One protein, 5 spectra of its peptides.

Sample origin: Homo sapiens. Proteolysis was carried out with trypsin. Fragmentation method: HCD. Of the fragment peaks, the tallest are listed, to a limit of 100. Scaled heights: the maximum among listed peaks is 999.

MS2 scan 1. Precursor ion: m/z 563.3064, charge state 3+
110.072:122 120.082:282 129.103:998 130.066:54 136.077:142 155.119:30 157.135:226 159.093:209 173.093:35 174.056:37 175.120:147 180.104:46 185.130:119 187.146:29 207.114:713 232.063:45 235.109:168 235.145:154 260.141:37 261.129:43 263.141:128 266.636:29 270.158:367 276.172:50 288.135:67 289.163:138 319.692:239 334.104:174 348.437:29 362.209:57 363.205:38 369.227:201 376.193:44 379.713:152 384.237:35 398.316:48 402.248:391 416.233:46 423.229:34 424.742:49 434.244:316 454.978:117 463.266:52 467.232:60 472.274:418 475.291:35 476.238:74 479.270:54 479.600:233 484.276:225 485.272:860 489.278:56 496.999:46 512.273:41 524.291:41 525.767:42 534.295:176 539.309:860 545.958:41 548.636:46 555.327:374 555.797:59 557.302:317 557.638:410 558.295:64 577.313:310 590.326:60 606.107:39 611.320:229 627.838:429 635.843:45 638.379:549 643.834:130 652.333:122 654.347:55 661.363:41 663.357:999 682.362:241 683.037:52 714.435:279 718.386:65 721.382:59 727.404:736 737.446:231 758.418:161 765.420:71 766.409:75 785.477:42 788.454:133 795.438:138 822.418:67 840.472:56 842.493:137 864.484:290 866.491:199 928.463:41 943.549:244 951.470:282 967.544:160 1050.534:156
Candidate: SFKATWTEVVHINR 99%
Identified fragments:
110.072 → Imm-H
120.082 → Imm-F
159.093 → Imm-W
173.093 → int AT
175.120 → y1
207.114 → a2
235.109 → b2
260.141 → int TW-CO
270.158 → y4++
276.172 → int FK
288.135 → int TW
289.163 → y2
319.692 → y5++
363.205 → b3
369.227 → y6++
384.237 → y3-H2O
402.248 → y3
416.233 → b4-H2O
424.742 → y7-H2O++
434.244 → b4
467.232 → b8-H2O++
476.238 → b8++
484.276 → y8++
485.272 → y12+++
525.767 → b9++
534.295 → y13+++
539.309 → y4
557.302 → p-H2O+++
557.638 → p-H2O+++ iso1
577.313 → y9++
627.838 → y10++
638.379 → y5
643.834 → b11++
654.347 → y11-H2O++
663.357 → y11++
727.404 → y12++
737.446 → y6
822.418 → b7
866.491 → y7
951.470 → b8
967.544 → y8
1050.534 → b9

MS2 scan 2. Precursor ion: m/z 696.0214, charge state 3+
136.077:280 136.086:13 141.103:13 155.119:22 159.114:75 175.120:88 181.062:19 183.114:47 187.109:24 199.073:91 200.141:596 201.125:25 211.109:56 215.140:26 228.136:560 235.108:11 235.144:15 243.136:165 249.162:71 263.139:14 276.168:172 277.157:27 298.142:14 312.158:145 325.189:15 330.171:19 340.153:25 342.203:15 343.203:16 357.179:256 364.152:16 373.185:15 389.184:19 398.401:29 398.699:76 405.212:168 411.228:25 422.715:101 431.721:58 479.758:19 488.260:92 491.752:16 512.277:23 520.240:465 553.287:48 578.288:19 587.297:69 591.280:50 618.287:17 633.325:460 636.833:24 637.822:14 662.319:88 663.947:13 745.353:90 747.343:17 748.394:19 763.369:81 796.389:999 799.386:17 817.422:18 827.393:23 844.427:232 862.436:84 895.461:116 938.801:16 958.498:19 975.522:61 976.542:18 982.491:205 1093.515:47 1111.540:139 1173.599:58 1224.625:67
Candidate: NLEYAATVLESVYIDETR 99%
Identified fragments:
136.077 → Imm-Y
159.114 → int SV-CO
175.120 → y1
183.114 → int TV-H2O
187.109 → int SV
200.141 → a2
201.125 → int TV
211.109 → b2-NH3
215.140 → int LE-CO
228.136 → b2
235.108 → int YA
235.144 → int VY-CO
243.136 → int LE
249.162 → int YI-CO
263.139 → int VY
276.168 → y2
277.157 → int YI
312.158 → int LES-H2O
330.171 → int LES
340.153 → b3-NH3
342.203 → int VLE
343.203 → int AATV
357.179 → b3
364.152 → int EYA
398.699 → y6++
405.212 → y3
491.752 → y8++
520.240 → b4
591.280 → b5
633.325 → y5
662.319 → b6
745.353 → b7-H2O
748.394 → y13++
763.369 → b7
796.389 → y6
844.427 → b8-H2O
862.436 → b8
895.461 → y7
958.498 → b9-NH3
975.522 → b9
982.491 → y8
1093.515 → y9-H2O
1111.540 → y9
1224.625 → y10

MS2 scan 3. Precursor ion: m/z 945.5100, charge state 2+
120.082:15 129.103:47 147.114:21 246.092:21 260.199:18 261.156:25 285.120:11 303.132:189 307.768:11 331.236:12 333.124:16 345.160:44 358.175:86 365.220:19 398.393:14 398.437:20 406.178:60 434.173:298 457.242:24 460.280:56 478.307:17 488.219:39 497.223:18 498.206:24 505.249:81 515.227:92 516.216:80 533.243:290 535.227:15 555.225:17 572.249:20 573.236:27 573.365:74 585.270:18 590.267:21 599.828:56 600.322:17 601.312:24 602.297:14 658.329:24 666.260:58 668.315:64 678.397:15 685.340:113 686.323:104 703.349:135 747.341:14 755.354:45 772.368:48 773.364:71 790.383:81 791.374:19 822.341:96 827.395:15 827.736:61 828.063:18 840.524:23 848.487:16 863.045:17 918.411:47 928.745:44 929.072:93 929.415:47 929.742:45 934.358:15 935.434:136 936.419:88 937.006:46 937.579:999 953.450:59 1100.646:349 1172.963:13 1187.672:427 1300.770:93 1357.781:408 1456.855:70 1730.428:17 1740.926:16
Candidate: TSNMVGLSYPPAVIEALK 99%
Identified fragments:
129.103 → y1-H2O
147.114 → y1
246.092 → int NM
260.199 → y2
285.120 → b3-H2O
303.132 → b3
331.236 → y3
333.124 → int SNM
345.160 → int NMV
365.220 → int PPAV
406.178 → a4
434.173 → b4
460.280 → y4
478.307 → int PPAVI
505.249 → a5
515.227 → b5-H2O
516.216 → b5-NH3
533.243 → b5
572.249 → b6-H2O
573.236 → b6-NH3
573.365 → y5
590.267 → b6
685.340 → b7-H2O
686.323 → b7-NH3
703.349 → b7
772.368 → b8-H2O
790.383 → b8
840.524 → y8
935.434 → b9-H2O
936.419 → b9-NH3
937.006 → p-NH3++
937.579 → y9
953.450 → b9
1100.646 → y10
1187.672 → y11
1300.770 → y12
1357.781 → y13
1456.855 → y14

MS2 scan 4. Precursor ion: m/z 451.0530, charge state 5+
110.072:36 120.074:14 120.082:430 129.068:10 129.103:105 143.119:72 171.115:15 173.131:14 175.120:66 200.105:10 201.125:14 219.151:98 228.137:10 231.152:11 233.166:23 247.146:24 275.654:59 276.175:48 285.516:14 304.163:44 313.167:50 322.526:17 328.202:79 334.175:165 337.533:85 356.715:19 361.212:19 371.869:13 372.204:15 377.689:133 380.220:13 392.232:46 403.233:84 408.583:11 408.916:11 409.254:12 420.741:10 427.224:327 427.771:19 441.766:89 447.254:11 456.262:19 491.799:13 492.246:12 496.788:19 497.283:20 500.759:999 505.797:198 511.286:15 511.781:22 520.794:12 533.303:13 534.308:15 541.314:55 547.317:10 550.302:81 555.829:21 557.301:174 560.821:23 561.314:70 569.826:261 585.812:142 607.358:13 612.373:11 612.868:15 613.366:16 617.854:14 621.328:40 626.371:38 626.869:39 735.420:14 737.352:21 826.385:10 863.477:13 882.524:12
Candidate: FKSIVHAVQAGIFVERMYR 99%
Identified fragments:
110.072 → Imm-H
120.082 → Imm-F
129.068 → int AG
143.119 → int AV-CO
171.115 → int AV
173.131 → int SI-CO
175.120 → y1
200.105 → int QA
201.125 → int SI
219.151 → int FV-CO
228.137 → int VQ
247.146 → int FV
276.175 → b2
313.167 → y4++
334.175 → y7+++
337.533 → b9+++
356.715 → b6++
361.212 → b10+++
371.869 → y8+++
372.204 → y8+++ iso1
377.689 → y5++
380.220 → b11+++
392.232 → b7++
427.224 → y6++
441.766 → b8++
492.246 → y7-NH3++
496.788 → b9-H2O++
497.283 → b9-NH3++
500.759 → y7++
505.797 → b9++
541.314 → b10++
557.301 → y8++
560.821 → b11-H2O++
561.314 → b11-NH3++
569.826 → b11++
585.812 → y9++
617.854 → b12-NH3++
621.328 → y10++
626.371 → b12++
626.869 → b12++ iso1
882.524 → b8

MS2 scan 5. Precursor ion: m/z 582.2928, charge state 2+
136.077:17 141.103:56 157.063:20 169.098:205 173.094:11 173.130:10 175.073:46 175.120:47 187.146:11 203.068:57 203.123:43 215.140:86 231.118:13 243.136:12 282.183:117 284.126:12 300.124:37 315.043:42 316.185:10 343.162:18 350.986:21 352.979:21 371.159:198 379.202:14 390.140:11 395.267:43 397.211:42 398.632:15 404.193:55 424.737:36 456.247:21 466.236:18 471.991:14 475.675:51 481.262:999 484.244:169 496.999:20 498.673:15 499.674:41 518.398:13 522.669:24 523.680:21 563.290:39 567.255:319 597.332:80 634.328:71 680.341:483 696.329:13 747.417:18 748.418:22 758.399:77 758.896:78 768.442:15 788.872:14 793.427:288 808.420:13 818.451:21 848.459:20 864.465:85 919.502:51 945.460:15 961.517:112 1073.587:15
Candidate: SDPAILYNDR 99%
Identified fragments:
136.077 → Imm-Y
141.103 → int PA-CO
169.098 → int PA
175.073 → a2
175.120 → y1
203.068 → b2
282.183 → int PAI
284.126 → int DPA
300.124 → b3
343.162 → a4
371.159 → b4
395.267 → int PAIL
397.211 → int DPAI
404.193 → y3
456.247 → a5
466.236 → b5-H2O
481.262 → y8++
484.244 → b5
567.255 → y4
597.332 → b6
680.341 → y5
793.427 → y6
864.465 → y7
961.517 → y8

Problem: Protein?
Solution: Dual specificity calcium/calmodulin-dependent 3',5'-cyclic nucleotide phosphodiesterase 1C (PDE1C, Q14123).

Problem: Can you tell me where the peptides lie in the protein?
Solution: NLEYAATVLESVYIDETR (64-81), FKSIVHAVQAGIFVERMYR (127-145), TSNMVGLSYPPAVIEALK (147-164), SDPAILYNDR (285-294), SFKATWTEVVHINR (505-518).

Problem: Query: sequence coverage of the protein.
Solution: 79 of its 709 residues (11%).